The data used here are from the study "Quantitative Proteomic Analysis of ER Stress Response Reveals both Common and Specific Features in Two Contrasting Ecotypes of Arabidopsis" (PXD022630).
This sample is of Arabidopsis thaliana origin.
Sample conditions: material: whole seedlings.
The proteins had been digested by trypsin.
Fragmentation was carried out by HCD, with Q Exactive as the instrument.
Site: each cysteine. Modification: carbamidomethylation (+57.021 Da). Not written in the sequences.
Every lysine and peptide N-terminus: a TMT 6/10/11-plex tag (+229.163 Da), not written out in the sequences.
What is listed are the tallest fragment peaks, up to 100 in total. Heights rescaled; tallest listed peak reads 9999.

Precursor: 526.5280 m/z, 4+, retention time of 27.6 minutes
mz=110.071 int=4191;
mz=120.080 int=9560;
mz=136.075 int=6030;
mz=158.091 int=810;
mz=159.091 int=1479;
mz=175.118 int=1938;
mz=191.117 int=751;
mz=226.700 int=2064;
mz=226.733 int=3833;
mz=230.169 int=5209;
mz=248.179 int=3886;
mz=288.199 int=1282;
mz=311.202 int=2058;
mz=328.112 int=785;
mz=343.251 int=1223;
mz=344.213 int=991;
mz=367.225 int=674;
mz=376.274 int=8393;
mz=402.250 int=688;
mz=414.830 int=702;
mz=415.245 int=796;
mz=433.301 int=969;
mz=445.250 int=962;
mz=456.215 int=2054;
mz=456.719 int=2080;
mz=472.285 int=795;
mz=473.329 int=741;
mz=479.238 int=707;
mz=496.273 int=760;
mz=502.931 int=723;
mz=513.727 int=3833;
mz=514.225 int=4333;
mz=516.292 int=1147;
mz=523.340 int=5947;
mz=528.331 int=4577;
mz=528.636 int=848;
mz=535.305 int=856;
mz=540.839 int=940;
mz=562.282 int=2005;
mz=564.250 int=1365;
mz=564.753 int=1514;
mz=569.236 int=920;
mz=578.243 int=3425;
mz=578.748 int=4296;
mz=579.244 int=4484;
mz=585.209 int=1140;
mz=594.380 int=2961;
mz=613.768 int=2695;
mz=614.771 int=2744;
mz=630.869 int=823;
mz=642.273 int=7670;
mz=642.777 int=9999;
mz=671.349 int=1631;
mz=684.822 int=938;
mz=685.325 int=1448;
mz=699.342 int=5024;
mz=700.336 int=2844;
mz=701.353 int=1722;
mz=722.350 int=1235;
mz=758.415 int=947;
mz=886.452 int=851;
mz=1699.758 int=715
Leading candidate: ATCHPDDEAGLLAFK
Confidence: almost certain, 99%
Other possibilities: none in contention
Mods: only the fixed ones; Termini: one end was not made by the enzyme
Identified fragments: imm H (110.071); imm F (120.080); intact tag (230.169); int(PDD) (328.112); y1 (376.274); b2 (402.250); b6++ (456.215); b6++ M+1 (456.719); b7++ (513.727); b7++ M+1 (514.225); y2 (523.340); b3 (562.282); b8-H2O++ (569.236); b8++ (578.243); b8++ M+1 (578.748); b8++ M+2 (579.244); int(PDDEAG) (585.209); y3 (594.380); b9++ (613.768); b10++ (642.273); b10++ M+1 (642.777); a4 (671.349); b4 (699.342); b4 M+1 (700.336)